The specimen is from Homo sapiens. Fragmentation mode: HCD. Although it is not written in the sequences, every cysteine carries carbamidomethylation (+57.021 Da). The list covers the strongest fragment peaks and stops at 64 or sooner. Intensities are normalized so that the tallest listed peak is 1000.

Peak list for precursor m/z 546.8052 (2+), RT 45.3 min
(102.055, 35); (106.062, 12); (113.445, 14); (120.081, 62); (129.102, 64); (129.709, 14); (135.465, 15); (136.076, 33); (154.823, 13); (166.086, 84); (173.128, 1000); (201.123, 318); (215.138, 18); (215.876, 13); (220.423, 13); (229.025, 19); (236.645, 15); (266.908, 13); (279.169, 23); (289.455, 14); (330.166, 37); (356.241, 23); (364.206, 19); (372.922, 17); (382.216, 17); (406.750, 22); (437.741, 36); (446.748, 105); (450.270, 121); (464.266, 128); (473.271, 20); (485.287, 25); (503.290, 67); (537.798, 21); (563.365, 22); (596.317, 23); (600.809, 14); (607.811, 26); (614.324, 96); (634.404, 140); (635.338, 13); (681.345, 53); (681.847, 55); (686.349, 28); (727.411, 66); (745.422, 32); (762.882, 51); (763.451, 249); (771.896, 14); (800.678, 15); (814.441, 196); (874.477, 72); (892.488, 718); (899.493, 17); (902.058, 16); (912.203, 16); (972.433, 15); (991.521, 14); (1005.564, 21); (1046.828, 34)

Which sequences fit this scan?
SLEEARKIF, probability 99%

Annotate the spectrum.
a2 173.128, y7 892.488, b2 201.123, y6 763.451, b7 814.441, y5 634.404, b8^2 464.266, y7^2 446.748, y1 166.086, y7-H2O 874.477, y8^2 503.290, F immonium 120.081, b3 330.166, y7-H2O^2 437.741, E immonium 102.055, b6 686.349, int. EARK 485.287, int. ARK 356.241, y2 279.169, y4 563.365, precursor-H2O^2 537.798, y8 1005.564

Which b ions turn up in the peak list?
b2, b3, b6, b7 and b8.

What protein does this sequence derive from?
Glutathione S-transferase A1 (GSTA1, P08263), residues 212 to 220 (other genes whose proteins hold it: 1).

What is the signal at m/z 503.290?
m/z 503.290 is labelled y8^2, which refers to the last 8 residues (LEEARKIF), charge 2+.

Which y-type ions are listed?
y1, y2, y4, y5, y6, y7 and y8.